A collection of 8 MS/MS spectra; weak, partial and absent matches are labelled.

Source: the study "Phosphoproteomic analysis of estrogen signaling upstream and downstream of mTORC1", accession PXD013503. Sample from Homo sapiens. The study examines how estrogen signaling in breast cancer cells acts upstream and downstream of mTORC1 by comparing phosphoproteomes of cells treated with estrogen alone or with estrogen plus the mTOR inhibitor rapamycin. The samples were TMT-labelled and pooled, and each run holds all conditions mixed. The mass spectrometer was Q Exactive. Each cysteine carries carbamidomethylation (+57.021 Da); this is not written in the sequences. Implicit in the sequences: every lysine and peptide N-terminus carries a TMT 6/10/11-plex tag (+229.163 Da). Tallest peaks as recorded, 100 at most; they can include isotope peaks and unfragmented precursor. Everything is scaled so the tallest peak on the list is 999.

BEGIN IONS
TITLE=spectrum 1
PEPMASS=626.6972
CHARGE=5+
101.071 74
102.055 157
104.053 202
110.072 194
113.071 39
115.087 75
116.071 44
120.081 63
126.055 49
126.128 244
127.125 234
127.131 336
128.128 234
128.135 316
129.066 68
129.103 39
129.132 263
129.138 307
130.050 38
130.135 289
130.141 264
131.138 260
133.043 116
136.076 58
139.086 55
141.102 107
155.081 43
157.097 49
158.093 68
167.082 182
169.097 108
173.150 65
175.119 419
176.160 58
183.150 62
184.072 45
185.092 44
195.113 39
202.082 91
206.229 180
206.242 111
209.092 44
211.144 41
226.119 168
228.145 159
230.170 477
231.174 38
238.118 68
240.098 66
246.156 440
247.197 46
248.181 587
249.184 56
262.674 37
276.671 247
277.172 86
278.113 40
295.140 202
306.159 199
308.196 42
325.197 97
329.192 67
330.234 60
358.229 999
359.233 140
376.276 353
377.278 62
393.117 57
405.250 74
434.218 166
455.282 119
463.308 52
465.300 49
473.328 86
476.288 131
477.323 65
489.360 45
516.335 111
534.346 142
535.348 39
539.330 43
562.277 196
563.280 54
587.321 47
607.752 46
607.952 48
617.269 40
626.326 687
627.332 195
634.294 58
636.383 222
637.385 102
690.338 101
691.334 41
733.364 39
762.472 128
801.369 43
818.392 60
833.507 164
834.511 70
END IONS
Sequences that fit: none found

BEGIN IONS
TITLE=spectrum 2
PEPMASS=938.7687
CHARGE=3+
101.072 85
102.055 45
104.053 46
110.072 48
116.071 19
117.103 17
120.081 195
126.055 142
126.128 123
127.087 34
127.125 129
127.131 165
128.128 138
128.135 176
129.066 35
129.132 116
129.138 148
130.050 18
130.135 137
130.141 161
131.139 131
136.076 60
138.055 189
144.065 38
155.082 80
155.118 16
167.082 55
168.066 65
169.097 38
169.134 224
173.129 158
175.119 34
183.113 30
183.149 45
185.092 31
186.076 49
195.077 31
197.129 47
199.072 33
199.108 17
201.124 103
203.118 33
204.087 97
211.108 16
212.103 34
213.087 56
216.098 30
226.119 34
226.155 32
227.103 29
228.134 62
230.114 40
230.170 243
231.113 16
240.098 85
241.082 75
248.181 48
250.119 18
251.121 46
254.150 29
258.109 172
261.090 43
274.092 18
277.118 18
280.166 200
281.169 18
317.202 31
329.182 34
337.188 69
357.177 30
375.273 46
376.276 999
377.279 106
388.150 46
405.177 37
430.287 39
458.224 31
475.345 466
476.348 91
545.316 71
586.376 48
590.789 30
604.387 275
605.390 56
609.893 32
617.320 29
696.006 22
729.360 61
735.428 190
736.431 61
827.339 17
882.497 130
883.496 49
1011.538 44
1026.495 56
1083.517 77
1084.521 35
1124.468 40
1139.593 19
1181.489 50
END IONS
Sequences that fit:
1. SLDS(ph)DLS(ph)DGPVTVQEFMEVK (prob. 99%)
PTMs: phosphorylation on S4 and phosphorylation on S7 | Share of listed intensity explained: 74%
Annotation: y1 376.28; y2 475.35; y3 604.39; cleaved tag 230.17; internal PV-CO 169.13; Imm-F 120.08; y4 735.43; reporter 128.14; internal QE 258.11; reporter 127.13; reporter 130.14; internal VT-CO 173.13; reporter 129.14; reporter 128.13; reporter 130.14; reporter 131.14; y5 882.50; reporter 127.13; reporter 126.13; reporter 129.13; y1 M+1 377.28; internal VT 201.12; y2 M+1 476.35; Imm-Q 101.07; internal QE-H2O 240.10; internal GP 155.08; b3 545.32; internal VQ 228.13; b5-H3PO4 729.36; y4 M+1 736.43; y3 M+1 605.39; b9-H3PO4 1181.49; y5 M+1 883.50; y3-H2O 586.38; internal PV 197.13; Imm-M 104.05; Imm-E 102.06; y6 1011.54; internal ME 261.09; b8-H3PO4 1124.47; internal QE-CO 230.11; b2 430.29; internal QEF 405.18; internal GP-CO 127.09; internal TVQ 329.18; internal TVQE 458.22; b1 317.20; internal VQE 357.18; internal VT-H2O 183.11; internal GPV 254.15; y7 1139.59; internal EF 277.12; b5 827.34; internal QE-CO M+1 231.11

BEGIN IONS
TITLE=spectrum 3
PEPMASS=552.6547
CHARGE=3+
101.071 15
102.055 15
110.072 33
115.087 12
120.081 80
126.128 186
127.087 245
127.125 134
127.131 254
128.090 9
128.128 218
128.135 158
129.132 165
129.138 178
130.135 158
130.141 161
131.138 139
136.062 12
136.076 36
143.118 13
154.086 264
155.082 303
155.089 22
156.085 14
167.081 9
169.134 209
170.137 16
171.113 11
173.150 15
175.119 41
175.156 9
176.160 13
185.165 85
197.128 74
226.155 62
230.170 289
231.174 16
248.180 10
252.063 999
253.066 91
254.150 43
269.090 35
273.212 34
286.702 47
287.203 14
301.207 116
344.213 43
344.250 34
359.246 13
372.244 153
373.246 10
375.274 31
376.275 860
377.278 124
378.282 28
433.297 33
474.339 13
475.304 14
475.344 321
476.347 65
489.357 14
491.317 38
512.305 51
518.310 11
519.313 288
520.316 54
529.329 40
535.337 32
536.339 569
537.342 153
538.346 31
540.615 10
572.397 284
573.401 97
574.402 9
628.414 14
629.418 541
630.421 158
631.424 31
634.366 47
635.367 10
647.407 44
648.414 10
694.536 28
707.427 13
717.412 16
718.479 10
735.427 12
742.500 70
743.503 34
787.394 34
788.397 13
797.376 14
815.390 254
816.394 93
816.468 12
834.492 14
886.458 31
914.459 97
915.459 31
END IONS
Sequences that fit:
1. FSS(ph)GLIIGPVK (prob. 65%)
2. FS(ph)SGLIIGPVK (prob. 35%)
Annotation, assuming the first: y1 376.28; y4 629.42; y2 475.34; cleaved tag 230.17; y3 572.40; reporter 127.13; reporter 128.13; reporter 126.13; reporter 129.14; reporter 129.13; reporter 130.14; reporter 128.14; reporter 130.14; y4 M+1 630.42; reporter 131.14; reporter 127.13; y1 M+1 377.28; y3 M+1 573.40; b6 914.46; Imm-F 120.08; y5 742.50; y2 M+1 476.35; y3 2+ 286.70; internal GPV 254.15; y5 M+1 743.50; y4 M+2 631.42; a6 886.46; b6 M+1 915.46; y1 M+2 378.28; cleaved tag M+1 231.17; y3 2+ M+1 287.20; y1-NH3 359.25; y3 M+2 574.40

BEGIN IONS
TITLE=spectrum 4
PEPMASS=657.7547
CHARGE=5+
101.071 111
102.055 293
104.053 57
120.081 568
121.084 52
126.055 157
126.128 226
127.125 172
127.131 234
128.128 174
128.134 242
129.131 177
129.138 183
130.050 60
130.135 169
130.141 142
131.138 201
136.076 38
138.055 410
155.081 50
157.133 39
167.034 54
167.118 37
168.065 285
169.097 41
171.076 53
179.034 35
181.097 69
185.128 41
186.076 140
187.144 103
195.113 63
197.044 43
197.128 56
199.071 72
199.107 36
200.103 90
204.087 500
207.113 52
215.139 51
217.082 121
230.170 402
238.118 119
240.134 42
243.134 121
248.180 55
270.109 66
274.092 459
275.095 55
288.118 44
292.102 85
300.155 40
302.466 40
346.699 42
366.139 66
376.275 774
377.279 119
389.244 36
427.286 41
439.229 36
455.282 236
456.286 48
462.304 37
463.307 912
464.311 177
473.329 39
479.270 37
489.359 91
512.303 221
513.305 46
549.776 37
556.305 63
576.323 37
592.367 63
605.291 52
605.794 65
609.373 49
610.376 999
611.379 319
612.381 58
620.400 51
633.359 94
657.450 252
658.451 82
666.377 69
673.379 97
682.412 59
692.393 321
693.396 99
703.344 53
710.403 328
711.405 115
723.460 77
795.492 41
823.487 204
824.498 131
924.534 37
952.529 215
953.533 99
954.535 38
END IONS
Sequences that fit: no peptide assigned

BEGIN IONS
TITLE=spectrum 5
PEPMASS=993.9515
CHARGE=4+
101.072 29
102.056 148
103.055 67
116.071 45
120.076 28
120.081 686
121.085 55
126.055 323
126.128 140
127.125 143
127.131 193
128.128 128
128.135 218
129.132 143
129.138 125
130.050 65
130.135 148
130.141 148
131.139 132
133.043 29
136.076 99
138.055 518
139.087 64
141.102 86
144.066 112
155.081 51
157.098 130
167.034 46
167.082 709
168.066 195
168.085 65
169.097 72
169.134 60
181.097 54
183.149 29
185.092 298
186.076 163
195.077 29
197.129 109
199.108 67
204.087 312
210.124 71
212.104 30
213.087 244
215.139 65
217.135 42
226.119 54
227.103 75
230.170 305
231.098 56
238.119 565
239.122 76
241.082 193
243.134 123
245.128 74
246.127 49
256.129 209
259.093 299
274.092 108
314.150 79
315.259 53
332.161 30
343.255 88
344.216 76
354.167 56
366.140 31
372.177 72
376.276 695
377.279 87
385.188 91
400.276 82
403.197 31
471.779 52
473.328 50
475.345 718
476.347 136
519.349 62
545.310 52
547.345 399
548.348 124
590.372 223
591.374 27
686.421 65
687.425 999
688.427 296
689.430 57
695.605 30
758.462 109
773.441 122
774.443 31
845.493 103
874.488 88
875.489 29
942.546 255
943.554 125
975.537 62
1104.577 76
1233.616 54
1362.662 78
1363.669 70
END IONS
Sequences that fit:
1. IGFPETTEEELEEIAS(ph)ENS(ph)DCIFPSAPDVK isolated at M+1 (prob. 98%)
PTMs: phosphorylation on S16 and phosphorylation on S19 | Share of listed intensity explained: 80%
Annotation: y4 687.43; y2 475.35; internal PS-H2O 167.08; y1 376.28; Imm-F 120.08; internal PSA-H2O 238.12; b3 547.35; cleaved tag 230.17; internal EE 259.09; internal PS 185.09; y4 M+1 688.43; y7 942.55; internal PD 213.09; y3 590.37; reporter 128.14; internal PSA 256.13; reporter 127.13; internal EE-H2O 241.08; reporter 130.14; Imm-E 102.06; reporter 130.14; reporter 129.13; reporter 127.13; reporter 126.13; y2 M+1 476.35; reporter 131.14; internal PS-CO 157.10; reporter 128.13; reporter 129.14; y7 M+1 943.55; b3 M+1 548.35; internal EL 243.13; b5 773.44; y5 758.46; y6 845.49; b1 343.26; b6 874.49; y1 M+1 377.28; internal AP-CO 141.10; b2 400.28; internal FPS-H2O 314.15; b10 1362.66; y4 2+ 344.22; b8 1104.58; internal PSA-H2O M+1 239.12; internal PE 227.10; internal FP 245.13; internal EEL 372.18; internal AP 169.10; b10 M+1 1363.67; internal PE-CO 199.11; internal EL-CO 215.14; internal PS-H2O M+1 168.09; b7 975.54; a3 519.35; y4 M+2 689.43; internal ET 231.10; internal EEL-H2O 354.17; Imm-F M+1 121.09; b9 1233.62; a1 315.26; y7 2+ 471.78; y8 2+ 545.31; internal FP-CO 217.14; internal FPSA 403.20; b5 M+1 774.44; internal FPS 332.16; b6 M+1 875.49; Imm-C(cam) 133.04; y3 M+1 591.37

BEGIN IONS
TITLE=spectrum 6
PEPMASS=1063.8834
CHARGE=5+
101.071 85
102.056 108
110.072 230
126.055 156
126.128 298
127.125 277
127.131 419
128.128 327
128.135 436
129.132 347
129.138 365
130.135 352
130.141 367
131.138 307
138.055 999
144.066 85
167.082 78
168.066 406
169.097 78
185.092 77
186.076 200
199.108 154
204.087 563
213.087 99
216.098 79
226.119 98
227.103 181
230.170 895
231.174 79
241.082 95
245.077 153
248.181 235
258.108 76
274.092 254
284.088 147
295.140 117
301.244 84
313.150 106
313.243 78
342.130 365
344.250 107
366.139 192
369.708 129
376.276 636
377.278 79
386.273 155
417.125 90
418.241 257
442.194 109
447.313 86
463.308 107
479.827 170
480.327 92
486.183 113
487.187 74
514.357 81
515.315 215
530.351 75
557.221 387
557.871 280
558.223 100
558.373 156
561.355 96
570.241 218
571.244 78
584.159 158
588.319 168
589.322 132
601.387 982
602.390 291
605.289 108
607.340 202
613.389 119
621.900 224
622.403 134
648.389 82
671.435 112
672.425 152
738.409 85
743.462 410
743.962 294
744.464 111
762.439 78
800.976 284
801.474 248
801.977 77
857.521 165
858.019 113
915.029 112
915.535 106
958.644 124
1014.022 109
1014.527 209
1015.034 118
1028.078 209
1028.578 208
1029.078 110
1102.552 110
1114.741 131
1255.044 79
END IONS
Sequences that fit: unknown

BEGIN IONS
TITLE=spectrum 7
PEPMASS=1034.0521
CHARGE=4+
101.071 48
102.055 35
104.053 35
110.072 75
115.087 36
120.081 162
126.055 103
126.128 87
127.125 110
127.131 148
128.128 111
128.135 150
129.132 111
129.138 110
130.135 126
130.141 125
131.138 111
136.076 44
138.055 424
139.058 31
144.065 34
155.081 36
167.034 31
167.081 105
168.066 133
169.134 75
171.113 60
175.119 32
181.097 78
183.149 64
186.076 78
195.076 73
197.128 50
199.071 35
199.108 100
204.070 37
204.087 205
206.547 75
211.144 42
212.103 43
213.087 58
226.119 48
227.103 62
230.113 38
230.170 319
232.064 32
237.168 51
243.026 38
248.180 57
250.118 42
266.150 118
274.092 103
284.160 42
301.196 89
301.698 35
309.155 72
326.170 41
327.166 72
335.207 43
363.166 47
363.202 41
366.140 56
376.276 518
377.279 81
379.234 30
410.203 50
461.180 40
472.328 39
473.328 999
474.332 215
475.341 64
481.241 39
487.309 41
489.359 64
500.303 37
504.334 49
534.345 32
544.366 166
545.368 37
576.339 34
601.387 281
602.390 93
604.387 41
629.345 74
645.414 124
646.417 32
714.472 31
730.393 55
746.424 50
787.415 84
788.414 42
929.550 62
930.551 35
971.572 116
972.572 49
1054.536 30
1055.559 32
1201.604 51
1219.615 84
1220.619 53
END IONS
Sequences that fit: unknown

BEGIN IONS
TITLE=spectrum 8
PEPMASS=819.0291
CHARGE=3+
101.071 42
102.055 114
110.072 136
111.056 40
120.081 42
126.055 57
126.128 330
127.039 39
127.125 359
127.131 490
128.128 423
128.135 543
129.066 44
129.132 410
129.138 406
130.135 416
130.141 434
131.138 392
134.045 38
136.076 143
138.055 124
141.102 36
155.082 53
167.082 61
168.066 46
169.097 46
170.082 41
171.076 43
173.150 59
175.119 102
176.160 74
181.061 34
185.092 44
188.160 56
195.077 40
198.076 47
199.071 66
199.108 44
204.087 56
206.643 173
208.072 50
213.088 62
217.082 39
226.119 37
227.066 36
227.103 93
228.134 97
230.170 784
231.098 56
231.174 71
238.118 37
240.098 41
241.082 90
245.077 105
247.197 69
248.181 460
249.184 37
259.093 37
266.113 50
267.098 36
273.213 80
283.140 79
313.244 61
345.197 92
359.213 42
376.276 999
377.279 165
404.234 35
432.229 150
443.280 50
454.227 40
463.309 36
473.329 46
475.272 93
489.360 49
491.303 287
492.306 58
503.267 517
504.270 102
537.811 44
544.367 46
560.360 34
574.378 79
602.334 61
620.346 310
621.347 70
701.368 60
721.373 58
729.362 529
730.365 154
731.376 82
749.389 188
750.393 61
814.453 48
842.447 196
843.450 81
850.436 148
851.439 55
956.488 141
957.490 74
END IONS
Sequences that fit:
1. DSAPELNVS(ph)S(ph)SETEEDK (prob. 40%)
2. DSAPELNVS(ph)SS(ph)ETEEDK (prob. 30%)
3. DSAPELNVSS(ph)S(ph)ETEEDK (prob. 20%)
Annotation, assuming the first: y1 376.28; cleaved tag 230.17; reporter 128.14; b5 729.36; b3 503.27; reporter 127.13; reporter 130.14; reporter 128.13; reporter 130.14; reporter 129.13; reporter 129.14; reporter 131.14; reporter 127.13; reporter 126.13; y3 620.35; y2 491.30; b6 842.45; y4 749.39; y1 M+1 377.28; b5 M+1 730.37; b2 432.23; y5 850.44; b7 956.49; Imm-E 102.06; internal ED 245.08; b3 M+1 504.27; internal LN 228.13; internal PE 227.10; a3 475.27; b1 345.20; internal EE-H2O 241.08; y4-H2O 731.38; b6 M+1 843.45; b7 M+1 957.49; cleaved tag M+1 231.17; y3 M+1 621.35; internal SE-H2O 199.07; internal ET-H2O 213.09; y4 M+1 750.39; y3-H2O 602.33; a5 701.37; y2 M+1 492.31; internal ET 231.10; y5 M+1 851.44; a6 814.45; internal AP 169.10; internal PE-CO 199.11; internal PELN 454.23; internal SE 217.08; internal EE 259.09; internal AP-CO 141.10; internal ED-H2O 227.07; a2 404.23